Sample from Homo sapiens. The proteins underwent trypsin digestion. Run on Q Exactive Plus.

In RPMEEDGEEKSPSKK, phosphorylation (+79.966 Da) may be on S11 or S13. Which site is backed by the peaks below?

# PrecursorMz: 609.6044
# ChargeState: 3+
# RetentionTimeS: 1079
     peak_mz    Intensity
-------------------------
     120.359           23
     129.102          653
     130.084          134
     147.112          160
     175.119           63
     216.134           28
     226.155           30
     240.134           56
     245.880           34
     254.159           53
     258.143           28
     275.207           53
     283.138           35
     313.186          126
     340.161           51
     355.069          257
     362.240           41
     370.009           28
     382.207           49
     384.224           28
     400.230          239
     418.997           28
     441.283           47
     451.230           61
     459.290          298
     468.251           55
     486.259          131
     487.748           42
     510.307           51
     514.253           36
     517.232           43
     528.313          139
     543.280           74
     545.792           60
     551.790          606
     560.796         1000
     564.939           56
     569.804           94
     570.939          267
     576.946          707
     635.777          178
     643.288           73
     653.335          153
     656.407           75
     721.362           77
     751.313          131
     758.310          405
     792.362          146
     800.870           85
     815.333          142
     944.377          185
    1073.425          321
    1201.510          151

The modification lies on S11, hence RPMEEDGEEKS[Phospho]PSKK. The observation of y3 at 362.240 and y4 at 459.290 is consistent with S11 and inconsistent with S13.

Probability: 0.99
Ion assignments: prec-H3PO4+++ (576.946) | y1-H2O (129.102) | b6 (758.310) | b9 (1073.425) | y4 (459.290) | b8 (944.377) | b11-H3PO4++ (635.777) | y1 (147.112) | b10 (1201.510) | b7 (815.333) | y5-H3PO4 (528.313) | y1-NH3 (130.084) | y9-H3PO4++ (486.259) | internal-PSK (313.186) | y6-H3PO4 (656.407) | b5 (643.288) | internal-EK-H2O (240.134) | b2 (254.159) | y2 (275.207) | y4-H2O (441.283) | y3 (362.240) | internal-EK (258.143) | internal-SK (216.134)